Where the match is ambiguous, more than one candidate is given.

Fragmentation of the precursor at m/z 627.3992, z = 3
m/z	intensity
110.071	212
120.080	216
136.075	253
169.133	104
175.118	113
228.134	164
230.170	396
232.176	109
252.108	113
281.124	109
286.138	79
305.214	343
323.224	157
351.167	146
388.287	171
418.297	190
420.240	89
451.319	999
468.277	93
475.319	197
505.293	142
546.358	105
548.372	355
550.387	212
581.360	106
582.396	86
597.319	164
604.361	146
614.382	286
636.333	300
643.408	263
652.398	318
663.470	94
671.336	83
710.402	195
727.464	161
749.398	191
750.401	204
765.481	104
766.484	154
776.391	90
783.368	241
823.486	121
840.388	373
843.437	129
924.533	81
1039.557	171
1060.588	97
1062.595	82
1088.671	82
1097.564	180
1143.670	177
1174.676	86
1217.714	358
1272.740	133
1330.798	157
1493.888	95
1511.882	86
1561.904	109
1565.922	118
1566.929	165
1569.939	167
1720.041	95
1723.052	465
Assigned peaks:
* 451.32 = y(1)+
* 1217.71 = b(5)+
* 305.21 = intact tag
* 120.08 = imm F
* 550.39 = y(2)+
* 1143.67 = y(7)+
* 1330.80 = b(6)+
* 663.47 = y(3)+
* 1088.67 = b(4)+
Assignment: (tmtpro)-K(tmtpro)FGFELVK(tmtpro)
Reliability: high, 99%
Chemical formula: C72[13C]21H149N13[15N]6O20 | Error: +0.3 ppm | Matched intensity: 22% | Cleavages seen: 5 of 7 | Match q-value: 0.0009

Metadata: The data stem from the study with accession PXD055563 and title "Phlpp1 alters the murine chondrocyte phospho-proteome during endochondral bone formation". Sample: Mus musculus. The sample was digested using trypsin. Run on Orbitrap Fusion Lumos.